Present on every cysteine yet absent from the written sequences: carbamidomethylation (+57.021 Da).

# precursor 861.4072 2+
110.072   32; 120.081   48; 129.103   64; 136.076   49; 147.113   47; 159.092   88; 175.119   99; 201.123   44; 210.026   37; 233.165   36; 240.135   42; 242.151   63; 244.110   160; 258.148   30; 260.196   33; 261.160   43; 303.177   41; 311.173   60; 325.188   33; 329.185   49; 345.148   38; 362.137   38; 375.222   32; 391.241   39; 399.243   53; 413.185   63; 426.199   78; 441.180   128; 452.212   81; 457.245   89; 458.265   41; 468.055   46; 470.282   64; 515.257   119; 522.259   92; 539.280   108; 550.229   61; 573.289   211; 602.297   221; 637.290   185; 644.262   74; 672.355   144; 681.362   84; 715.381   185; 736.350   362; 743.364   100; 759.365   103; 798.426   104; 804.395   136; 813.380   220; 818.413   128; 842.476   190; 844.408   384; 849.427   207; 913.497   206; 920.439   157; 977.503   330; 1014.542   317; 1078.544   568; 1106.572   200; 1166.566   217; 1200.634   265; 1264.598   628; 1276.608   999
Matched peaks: [(147.113, "y1"), (375.222, "y3"), (522.259, "y4"), (637.290, "y5"), (736.350, "y6"), (849.427, "y7"), (977.503, "y9"), (1078.544, "y10"), (1264.598, "y12"), (244.110, "b2"), (644.262, "b6"), (129.103, "y1-H2O"), (258.148, "y2-H2O"), (573.289, "y5-CH4SO"), (672.355, "y6-CH4SO"), (913.497, "y9-CH4SO"), (1014.542, "y10-CH4SO"), (759.365, "y15-H2O++"), (242.151, "internal GAI"), (362.137, "internal VDM(+15.99)"), (159.092, "W immonium")]
Peptide matches:
1. WGVDGETGAIVDM(+15.99)VEK (confidence 0.99)
Modifications: oxidation on M13 | Molecular formula: C74H116N18O27S | Calculated mass: 1720.7978 Da | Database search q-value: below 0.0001 | Organism: Toxoplasma gondii | Measured neutral mass: 1720.800 Da | Order not shown by the fragments: W1-G2, V3-D4, G5-E6, G8-A9, V14-E15

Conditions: The study's record names Homo sapiens and Toxoplasma gondii RH. Sample conditions: strain: RH AP2XII-1 mAID / AP2XI-2 mAID; material: infected human foreskin fibroblast cells; genotype: AP2XII-1 and AP2XI-2 conditional double knockdown (auxin-inducible degron); treatment: indole-3-acetic acid (AP2 depletion); time: 48 h; medium: DMEM with 10% fetal bovine serum. For digestion, trypsin was used. Data were collected on Q Exactive HF.